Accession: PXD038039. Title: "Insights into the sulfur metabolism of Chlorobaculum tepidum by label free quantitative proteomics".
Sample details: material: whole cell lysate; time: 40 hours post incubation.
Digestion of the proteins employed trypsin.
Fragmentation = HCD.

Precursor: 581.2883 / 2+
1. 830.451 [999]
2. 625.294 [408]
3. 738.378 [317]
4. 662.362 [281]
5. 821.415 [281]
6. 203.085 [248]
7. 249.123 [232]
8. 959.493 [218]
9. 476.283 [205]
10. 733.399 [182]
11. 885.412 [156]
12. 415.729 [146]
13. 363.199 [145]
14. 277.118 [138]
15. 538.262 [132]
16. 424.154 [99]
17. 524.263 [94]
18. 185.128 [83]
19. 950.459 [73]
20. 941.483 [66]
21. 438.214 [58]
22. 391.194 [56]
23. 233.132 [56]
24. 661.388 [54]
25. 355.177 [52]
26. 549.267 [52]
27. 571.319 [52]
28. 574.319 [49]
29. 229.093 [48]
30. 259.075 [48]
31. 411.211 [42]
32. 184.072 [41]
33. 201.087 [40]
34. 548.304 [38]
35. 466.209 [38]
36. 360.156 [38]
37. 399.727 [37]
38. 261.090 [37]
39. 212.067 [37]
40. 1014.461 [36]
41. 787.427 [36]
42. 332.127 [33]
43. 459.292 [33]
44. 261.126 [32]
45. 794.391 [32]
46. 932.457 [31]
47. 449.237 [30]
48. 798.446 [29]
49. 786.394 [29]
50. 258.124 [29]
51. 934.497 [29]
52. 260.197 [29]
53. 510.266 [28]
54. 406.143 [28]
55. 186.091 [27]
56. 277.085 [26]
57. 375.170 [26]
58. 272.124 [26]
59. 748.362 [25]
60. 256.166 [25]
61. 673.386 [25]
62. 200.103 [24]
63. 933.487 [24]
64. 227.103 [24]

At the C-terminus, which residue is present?
Arginine, symbol R.

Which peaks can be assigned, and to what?
203.085 b2, 227.103 internal EP, 258.124 internal AW, 261.090 internal ME, 332.127 b3, 355.177 internal PAW, 363.199 y3, 415.729 y7++, 476.283 y4, 662.362 y5, 733.399 y6, 830.451 y7, 941.483 y8-H2O, 959.493 y8

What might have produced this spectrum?
1. AMEPAWITSR (99%)
Probably mixed in: FEM[Oxidation]LSFTDR (2+, m/z 581.27): 277.118 b2, 391.194 y3, 424.154 b3, 538.262 y4, 625.294 y5, 738.378 y6, 885.412 y7, 1014.461 y8